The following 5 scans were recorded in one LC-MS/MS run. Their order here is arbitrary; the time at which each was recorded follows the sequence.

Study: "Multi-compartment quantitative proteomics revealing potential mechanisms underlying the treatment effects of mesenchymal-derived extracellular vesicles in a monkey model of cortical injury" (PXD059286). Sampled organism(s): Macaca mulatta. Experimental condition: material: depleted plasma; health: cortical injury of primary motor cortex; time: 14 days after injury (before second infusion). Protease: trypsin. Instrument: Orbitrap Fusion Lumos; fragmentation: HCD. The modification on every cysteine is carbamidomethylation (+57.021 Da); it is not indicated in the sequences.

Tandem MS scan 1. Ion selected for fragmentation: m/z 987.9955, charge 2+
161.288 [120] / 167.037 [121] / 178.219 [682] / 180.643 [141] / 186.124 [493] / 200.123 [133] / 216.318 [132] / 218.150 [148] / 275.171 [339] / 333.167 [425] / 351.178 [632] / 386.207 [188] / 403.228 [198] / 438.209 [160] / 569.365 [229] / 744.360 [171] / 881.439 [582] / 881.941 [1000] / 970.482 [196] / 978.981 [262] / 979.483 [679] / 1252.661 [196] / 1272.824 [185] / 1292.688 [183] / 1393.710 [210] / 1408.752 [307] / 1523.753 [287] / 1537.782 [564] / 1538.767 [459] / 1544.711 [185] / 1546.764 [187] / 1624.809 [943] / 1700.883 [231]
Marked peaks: y2 218.15, y3 275.17, y4 403.23, y10 1292.69, y11 1393.71, y13 1537.78, y14 1624.81, y15++ 881.44, b3 351.18, b4 438.21, y4-NH3 386.21, b3-H2O 333.17, a2 186.12, p-H2O++ 978.98, p-NH3++ 979.48, y15++ M+1 881.94
Putative peptide: NVHSGSTFFRYYLQGAK
Certainty: firm
RT: 66.1 min

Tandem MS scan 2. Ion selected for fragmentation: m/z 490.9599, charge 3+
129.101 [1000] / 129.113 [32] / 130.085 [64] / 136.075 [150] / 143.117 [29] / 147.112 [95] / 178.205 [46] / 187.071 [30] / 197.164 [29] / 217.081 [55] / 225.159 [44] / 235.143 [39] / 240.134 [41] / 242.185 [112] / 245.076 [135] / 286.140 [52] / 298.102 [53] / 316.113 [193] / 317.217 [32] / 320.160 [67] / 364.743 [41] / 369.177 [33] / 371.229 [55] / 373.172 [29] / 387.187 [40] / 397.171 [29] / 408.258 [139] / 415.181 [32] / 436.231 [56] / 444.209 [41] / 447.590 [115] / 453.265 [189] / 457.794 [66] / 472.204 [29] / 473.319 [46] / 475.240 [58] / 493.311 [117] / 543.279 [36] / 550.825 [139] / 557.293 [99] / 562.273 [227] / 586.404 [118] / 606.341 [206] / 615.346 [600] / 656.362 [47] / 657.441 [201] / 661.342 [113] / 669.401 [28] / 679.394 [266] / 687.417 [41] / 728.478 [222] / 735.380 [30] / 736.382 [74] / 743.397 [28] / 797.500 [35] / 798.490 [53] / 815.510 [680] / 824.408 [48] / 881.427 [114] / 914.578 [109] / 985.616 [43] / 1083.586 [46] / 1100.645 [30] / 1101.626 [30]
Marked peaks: y1 147.11, y3 317.22, y4 473.32, y5 586.40, y6 657.44, y7 728.48, y7++ 364.74, y8 815.51, y8++ 408.26, y9 914.58, y9++ 457.79, y10 985.62, y10++ 493.31, y11 1100.65, y11++ 550.83, y12++ 615.35, y13++ 679.39, y13+++ 453.27, b2 242.19, b3 371.23, b5 557.29, b6 656.36, b7 743.40, b12++ 606.34, y1-H2O 129.10, y1-NH3 130.09, y8-H2O 797.50, y8-NH3 798.49, b2-NH3 225.16, int. DA 187.07, int. ED-CO 217.08, int. ED 245.08, int. DAV 286.14, int. EDA-H2O 298.10, int. EDA 316.11, int. KED 373.17, int. EDAV 415.18, int. KEDA 444.21, R immonium 129.11
Putative peptide: LKEDAVSAALRGLK
Certainty: firm
Looks chimeric with: VGYVSGWGR (2+, m/z 490.75): b3 320.16, y4 475.24, y5 562.27, y6 661.34, y7 824.41, y8 881.43
RT: 61.5 min

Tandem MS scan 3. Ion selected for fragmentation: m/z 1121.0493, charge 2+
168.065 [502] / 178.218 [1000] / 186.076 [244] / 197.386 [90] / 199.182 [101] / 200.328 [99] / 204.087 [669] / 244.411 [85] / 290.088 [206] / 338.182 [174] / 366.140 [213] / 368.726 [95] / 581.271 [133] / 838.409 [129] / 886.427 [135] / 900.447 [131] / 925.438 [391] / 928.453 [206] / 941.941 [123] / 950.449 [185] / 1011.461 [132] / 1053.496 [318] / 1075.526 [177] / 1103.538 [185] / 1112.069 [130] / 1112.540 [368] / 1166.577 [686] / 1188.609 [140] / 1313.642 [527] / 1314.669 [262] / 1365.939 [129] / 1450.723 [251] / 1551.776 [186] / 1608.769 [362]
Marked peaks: y2 338.18, y5 581.27, y8 838.41, y9 925.44, y10 1053.50, y11 1166.58, y12 1313.64, y13 1450.72, y14 1551.78, y15 1608.77, y16++ 886.43, y17++ 950.45, b8 928.45, b9 1075.53, b10 1188.61, y17-NH3++ 941.94, a2 199.18, p-NH3++ 1112.54
Putative peptide: LIDQYGTHFLQSGSLGGEYR
Certainty: firm
RT: 87.6 min

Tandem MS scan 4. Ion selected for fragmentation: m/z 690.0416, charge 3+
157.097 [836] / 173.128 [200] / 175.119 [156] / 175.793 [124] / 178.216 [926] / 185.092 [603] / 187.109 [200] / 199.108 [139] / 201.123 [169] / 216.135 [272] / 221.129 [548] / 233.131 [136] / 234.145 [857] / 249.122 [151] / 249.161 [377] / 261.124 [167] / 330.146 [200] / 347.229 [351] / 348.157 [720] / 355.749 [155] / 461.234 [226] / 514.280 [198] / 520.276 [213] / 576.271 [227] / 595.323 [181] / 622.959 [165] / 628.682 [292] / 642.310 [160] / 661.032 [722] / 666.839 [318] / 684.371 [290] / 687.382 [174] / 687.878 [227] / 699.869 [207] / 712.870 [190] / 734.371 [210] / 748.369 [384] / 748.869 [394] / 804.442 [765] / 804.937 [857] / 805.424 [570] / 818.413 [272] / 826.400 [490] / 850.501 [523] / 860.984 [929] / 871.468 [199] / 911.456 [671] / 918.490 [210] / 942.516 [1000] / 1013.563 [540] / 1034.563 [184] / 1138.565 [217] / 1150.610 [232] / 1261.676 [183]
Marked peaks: y2 234.15, y3 347.23, y7 850.50, y8 1013.56, y9 1150.61, y13++ 804.44, y14++ 860.98, y15++ 942.52, y15+++ 628.68, y16+++ 661.03, b2 185.09, b3 348.16, b4 461.23, b5 576.27, b8 918.49, b11++ 666.84, b12++ 748.37, y2-H2O 216.14, b3-H2O 330.15, a2 157.10, p-NH3+++ 684.37, p++ 1034.56, int. LS-CO 173.13, int. LS 201.12, int. PY 261.12, int. YIDK 520.28, b12++ M+1 748.87, y13++ M+1 804.94
Putative peptide: SPYIDKITHYNYLILSK
Certainty: firm
RT: 93.4 min

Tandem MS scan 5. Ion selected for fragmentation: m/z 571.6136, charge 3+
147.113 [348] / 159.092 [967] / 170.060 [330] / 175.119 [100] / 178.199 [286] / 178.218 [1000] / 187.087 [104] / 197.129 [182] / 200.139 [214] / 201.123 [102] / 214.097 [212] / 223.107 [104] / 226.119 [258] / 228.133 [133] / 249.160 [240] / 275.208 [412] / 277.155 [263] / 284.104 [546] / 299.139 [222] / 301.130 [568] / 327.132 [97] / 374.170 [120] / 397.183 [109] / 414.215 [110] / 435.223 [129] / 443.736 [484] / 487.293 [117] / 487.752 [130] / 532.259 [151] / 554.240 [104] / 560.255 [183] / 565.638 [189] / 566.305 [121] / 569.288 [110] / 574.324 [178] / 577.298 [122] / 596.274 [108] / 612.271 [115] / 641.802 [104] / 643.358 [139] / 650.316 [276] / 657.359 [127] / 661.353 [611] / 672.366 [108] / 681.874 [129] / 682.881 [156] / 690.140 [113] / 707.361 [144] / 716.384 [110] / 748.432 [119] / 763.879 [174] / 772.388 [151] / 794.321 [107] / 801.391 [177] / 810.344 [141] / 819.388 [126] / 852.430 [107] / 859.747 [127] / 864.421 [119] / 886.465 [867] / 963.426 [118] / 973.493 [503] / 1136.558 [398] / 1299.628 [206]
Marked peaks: y1 147.11, y2 275.21, y4 487.29, y5 574.32, y6 661.35, y8 886.47, y8++ 443.74, y9 973.49, y10 1136.56, y11 1299.63, y11++ 650.32, y13++ 763.88, b2 301.13, b3 414.22, y7-NH3 772.39, y8-NH3++ 435.22, y11-NH3++ 641.80, b2-NH3 284.10, b3-NH3 397.18, b4-NH3 560.26, b6-NH3 810.34, int. NI-CO 200.14, int. PQ 226.12, int. NI 228.13, int. IY-CO 249.16, int. IY 277.16, int. YY-CO 299.14, int. YY 327.13, W immonium 159.09
Putative peptide: WNIYYSPQSSPDKK
Certainty: firm
RT: 55.1 min